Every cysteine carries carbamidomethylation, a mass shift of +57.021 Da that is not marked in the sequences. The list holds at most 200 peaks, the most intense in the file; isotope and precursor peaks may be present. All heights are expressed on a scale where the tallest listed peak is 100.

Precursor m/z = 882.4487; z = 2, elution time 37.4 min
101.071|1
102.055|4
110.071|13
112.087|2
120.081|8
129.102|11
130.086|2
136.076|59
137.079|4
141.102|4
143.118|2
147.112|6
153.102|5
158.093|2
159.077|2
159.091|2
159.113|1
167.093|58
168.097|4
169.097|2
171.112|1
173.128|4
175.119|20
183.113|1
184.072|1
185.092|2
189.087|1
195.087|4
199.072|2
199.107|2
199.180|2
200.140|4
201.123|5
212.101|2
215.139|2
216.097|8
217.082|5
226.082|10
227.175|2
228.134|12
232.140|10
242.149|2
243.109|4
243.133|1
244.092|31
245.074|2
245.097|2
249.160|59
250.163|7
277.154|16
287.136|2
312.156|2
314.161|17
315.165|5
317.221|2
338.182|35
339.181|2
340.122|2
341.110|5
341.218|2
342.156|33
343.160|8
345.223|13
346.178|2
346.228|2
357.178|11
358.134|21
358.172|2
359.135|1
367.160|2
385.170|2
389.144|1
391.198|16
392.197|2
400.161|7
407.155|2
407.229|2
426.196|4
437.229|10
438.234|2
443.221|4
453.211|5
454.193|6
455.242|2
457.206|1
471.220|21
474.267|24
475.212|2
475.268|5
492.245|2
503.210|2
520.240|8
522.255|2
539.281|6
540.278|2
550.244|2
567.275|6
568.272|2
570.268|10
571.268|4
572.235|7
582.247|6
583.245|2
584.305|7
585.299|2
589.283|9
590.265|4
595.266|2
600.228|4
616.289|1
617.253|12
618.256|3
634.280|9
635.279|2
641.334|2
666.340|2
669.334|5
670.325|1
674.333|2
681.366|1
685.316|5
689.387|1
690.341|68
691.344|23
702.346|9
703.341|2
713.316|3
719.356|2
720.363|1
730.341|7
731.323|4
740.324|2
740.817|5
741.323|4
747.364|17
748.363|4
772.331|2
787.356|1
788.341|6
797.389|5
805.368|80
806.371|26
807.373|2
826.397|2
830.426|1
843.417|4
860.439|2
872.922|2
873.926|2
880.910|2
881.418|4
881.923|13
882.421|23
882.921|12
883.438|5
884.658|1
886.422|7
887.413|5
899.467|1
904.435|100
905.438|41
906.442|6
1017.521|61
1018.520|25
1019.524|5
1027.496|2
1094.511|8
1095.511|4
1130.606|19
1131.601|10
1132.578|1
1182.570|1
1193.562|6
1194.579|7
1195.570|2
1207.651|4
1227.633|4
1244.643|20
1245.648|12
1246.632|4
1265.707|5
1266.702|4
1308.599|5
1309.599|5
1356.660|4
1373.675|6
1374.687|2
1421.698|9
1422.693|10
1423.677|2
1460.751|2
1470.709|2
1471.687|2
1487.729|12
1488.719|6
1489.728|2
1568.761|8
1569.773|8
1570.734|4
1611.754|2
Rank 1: YINENLIVN[+0.9840]TDELGR
Match confidence: 0.90
Alternative assignments: n/a
Modifications: deamidation on N9 | Molecular formula: C76H122N20O28 | Calculated monoisotopic mass: 1762.8737 Da | Mass error: +5.2 ppm | Measured neutral mass: 1762.883 Da
Interpreted peaks:
- Imm-E, 102.06
- Imm-R-NH3, 112.09
- Imm-Y, 136.08
- Imm-Y isotope, 137.08
- LG-CO internal, 143.12
- y1-NH3, 158.09
- LG internal, 171.11
- y1, 175.12
- N[+0.9840]T-CO internal, 189.09
- N[+0.9840]T-H2O internal, 199.07
- LI-CO internal, 199.18
- IN-CO internal, 200.14
- EL-CO internal, 215.14
- NE-CO internal, 216.10
- N[+0.9840]T internal, 217.08
- NE-H2O internal, 226.08
- LI internal, 227.18
- IN internal, 228.13
- y2, 232.14
- EL internal, 243.13
- NE internal, 244.09
- DE internal, 245.07
- NE internal isotope, 245.10
- a2, 249.16
- a2 isotope, 250.16
- b2, 277.15
- NEN-H2O internal, 340.12
- NLI internal, 341.22
- y3, 345.22
- y3 isotope, 346.23
- INE internal, 357.18
- NEN internal, 358.13
- NEN internal isotope, 359.14
- b3, 391.20
- b3 isotope, 392.20
- INEN internal, 471.22
- y4, 474.27
- y4 isotope, 475.27
- a4, 492.25
- b4-NH3, 503.21
- b4, 520.24
- b5-NH3, 617.25
- b5-NH3 isotope, 618.26
- b5, 634.28
- b5 isotope, 635.28
- y6, 690.34
- y6 isotope, 691.34
- b6-NH3, 730.34
- b6, 747.36
- b6 isotope, 748.36
- y7-H2O, 787.36
- y7-NH3, 788.34
- y7, 805.37
- y7 isotope, 806.37
- y7 2nd isotope, 807.37
- b7-NH3, 843.42
- b7, 860.44
- y8-H2O, 886.42
- y8-NH3, 887.41
- y8, 904.44
- y8 isotope, 905.44
- y8 2nd isotope, 906.44
- y9, 1017.52
- y9 isotope, 1018.52
- y9 2nd isotope, 1019.52
- y10, 1130.61
- y10 isotope, 1131.60
- y11-NH3, 1227.63
- y11, 1244.64
- y11 isotope, 1245.65
- y12-NH3, 1356.66
- y12, 1373.68
- y12 isotope, 1374.69
- y13-NH3, 1470.71
- y13, 1487.73

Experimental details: This one is from Homo sapiens. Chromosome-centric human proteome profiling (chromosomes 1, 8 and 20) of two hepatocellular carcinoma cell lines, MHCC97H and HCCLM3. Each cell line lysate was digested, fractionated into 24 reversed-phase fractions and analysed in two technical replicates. The sample: run type: fraction series; strain: MHCC97H; material: cells; health: hepatocellular carcinoma; method: Q Exactive, data-dependent LC-MS/MS. Tandem mass spectra were obtained by HCD.